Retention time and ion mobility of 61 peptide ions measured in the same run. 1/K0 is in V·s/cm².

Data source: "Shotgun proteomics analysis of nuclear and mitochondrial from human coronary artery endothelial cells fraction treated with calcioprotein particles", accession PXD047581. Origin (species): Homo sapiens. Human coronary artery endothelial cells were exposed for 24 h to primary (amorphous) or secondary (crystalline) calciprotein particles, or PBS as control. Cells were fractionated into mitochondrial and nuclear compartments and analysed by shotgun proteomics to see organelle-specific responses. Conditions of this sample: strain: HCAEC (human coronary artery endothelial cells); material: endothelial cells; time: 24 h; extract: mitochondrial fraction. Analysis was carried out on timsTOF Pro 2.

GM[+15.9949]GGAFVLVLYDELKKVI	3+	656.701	53.1	0.962
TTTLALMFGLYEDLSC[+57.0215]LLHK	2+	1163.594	54.5	1.402
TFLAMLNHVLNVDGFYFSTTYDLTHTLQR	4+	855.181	52.9	1.026
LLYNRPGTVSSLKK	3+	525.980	13.7	0.793
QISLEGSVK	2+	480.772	16.4	0.788
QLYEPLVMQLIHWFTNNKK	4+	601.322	52.4	0.849
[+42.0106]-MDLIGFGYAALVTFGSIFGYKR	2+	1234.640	54.7	1.475
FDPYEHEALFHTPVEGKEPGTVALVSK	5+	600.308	34.4	0.922
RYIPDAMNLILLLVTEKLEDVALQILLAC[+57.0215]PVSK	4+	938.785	54.6	1.176
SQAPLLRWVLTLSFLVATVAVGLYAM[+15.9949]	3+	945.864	54.8	1.022
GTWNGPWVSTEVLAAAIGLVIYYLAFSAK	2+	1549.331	54.8	1.500
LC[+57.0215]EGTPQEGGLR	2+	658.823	13.3	0.929
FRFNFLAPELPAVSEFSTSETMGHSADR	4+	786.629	47.3	1.031
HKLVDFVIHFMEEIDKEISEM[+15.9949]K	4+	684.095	53.2	0.914
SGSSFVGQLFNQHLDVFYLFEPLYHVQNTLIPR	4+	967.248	53.3	1.123
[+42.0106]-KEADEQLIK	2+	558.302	25.4	0.867
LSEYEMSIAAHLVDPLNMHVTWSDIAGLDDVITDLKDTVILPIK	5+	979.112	54.4	1.165
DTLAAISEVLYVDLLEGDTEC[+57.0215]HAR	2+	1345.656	52.5	1.461
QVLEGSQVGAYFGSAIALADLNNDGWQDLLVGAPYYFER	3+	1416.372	54.2	1.213
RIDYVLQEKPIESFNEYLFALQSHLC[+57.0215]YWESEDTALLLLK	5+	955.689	53.4	1.127
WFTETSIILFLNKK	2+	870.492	47.2	1.160
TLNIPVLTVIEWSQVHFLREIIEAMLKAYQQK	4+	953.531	54.5	1.129
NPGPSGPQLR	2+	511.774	11.2	0.818
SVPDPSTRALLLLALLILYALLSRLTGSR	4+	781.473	54.7	1.003
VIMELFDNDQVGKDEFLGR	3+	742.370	42.8	0.971
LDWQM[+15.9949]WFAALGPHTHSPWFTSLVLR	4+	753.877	52.1	0.917
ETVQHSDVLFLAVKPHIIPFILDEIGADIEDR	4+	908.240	52.0	1.051
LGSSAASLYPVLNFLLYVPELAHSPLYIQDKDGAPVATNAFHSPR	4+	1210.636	53.1	1.294
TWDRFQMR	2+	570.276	17.8	0.870
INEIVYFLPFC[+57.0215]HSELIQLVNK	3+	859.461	51.1	0.954
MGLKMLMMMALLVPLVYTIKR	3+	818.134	54.1	1.099
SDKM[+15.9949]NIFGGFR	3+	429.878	21.9	0.734
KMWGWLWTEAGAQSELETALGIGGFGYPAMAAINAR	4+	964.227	53.0	1.164
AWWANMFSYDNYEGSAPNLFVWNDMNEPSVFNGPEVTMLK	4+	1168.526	53.9	1.141
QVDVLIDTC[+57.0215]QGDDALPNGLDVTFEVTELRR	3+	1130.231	48.6	1.098
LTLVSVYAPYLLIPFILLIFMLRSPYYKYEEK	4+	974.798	54.7	1.164
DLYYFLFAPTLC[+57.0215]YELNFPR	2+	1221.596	54.2	1.298
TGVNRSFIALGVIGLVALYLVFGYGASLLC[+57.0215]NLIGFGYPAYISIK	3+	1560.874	55.0	1.360
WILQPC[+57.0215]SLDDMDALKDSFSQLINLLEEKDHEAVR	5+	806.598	53.2	0.993
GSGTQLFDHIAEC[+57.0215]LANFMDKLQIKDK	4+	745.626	52.5	0.933
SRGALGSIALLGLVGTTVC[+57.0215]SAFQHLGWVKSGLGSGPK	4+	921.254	53.0	1.117
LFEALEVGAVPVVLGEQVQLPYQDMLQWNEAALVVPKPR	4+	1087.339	53.4	1.258
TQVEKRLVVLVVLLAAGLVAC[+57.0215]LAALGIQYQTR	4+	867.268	54.7	1.132
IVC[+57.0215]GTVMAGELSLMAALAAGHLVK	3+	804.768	52.0	1.098
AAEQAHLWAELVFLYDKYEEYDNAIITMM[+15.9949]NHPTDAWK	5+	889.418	52.0	1.059
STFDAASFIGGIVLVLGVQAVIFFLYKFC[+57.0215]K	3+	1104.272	54.8	1.315
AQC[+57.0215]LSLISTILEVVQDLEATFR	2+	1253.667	54.7	1.346
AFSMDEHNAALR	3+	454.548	16.8	0.788
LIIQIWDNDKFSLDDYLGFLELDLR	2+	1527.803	54.1	1.432
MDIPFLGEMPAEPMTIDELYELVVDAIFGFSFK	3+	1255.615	54.8	1.316
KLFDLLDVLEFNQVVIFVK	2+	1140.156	54.2	1.294
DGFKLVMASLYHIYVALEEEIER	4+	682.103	54.5	0.930
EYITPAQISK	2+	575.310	19.4	0.879
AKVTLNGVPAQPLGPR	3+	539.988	23.7	0.851
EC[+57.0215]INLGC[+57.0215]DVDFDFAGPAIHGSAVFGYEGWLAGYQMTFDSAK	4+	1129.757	52.2	1.300
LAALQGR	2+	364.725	10.4	0.729
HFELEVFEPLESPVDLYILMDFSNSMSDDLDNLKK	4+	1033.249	54.1	1.039
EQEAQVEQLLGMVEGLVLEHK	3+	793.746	53.2	1.035
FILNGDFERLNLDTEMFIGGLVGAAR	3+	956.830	52.9	1.166
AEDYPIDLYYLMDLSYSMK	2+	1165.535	52.7	1.281
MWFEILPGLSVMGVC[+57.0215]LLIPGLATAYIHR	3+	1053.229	54.5	1.236